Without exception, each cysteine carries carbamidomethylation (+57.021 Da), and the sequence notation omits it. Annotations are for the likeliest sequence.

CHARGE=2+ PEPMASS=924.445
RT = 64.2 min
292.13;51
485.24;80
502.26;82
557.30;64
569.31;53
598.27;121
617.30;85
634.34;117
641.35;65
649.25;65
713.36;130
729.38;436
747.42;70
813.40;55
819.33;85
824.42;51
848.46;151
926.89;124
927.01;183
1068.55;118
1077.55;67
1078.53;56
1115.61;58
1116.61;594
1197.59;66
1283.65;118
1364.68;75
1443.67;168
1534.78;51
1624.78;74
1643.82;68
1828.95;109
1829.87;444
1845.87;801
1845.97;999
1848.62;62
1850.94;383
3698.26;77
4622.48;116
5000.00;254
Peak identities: {"634.34": "y5", "747.42": "y6", "848.46": "y7", "1068.55": "y9", "1283.65": "y11", "1443.67": "y12", "292.13": "b2"}
Best match: QYICSQGYTLSQMLR
Confidence: strong
Modifications: only the fixed ones; Calculated mass: 1846.8706 Da; Intensity explained: 12%; Bonds covered: 7 of 14; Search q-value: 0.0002; Observed mass: 1846.875 Da

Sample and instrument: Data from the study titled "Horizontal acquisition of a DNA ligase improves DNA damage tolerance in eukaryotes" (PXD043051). The biological source of the sample is Adineta vaga. Experimental condition: material: whole animal soluble protein extract. The digest was prepared with trypsin. The mass spectrometer used for acquisition was timsTOF Pro.